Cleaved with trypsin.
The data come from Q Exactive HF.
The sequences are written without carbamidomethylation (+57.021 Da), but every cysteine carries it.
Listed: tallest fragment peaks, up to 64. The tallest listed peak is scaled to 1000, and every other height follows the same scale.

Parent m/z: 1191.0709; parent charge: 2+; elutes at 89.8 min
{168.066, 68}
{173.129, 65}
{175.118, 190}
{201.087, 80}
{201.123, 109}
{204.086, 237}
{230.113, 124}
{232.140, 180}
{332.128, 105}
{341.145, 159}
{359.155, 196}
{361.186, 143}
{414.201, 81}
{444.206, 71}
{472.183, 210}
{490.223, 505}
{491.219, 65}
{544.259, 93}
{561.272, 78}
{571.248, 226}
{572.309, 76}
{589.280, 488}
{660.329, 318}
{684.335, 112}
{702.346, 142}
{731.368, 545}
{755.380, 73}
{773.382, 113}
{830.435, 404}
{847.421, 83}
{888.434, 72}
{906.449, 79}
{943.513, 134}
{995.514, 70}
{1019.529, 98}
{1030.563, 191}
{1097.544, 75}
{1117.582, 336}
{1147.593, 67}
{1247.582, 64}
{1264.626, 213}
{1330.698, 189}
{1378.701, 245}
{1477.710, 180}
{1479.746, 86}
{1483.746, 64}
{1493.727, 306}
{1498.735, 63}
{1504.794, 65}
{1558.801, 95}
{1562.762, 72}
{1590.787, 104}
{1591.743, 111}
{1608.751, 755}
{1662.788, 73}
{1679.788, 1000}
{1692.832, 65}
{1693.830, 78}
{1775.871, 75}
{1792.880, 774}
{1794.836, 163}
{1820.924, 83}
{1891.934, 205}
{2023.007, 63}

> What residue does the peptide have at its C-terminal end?
R, arginine.

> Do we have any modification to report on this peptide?
No, none.

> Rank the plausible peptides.
1. SAAEMVLADDNFSSIVAAVEEGR (almost certain)

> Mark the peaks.
173.129  int. SI-CO
175.118  y1+
201.087  int. AE
201.123  int. SI
230.113  b3+
232.140  y2+
332.128  int. AEM
341.145  b4-H2O+
359.155  b4+
361.186  y3+
472.183  b5-H2O+
490.223  y4+
571.248  b6-H2O+
660.329  y6+
684.335  b7-H2O+
702.346  b7+
731.368  y7+
755.380  b8-H2O+
773.382  b8+
830.435  y8+
888.434  y17-NH3++
943.513  y9+
1030.563  y10+
1117.582  y11+
1378.701  y13+
1493.727  y14+
1591.743  y15-NH3+
1608.751  y15+
1662.788  y16-NH3+
1679.788  y16+
1775.871  y17-NH3+
1792.880  y17+
1891.934  b19+
2023.007  y19+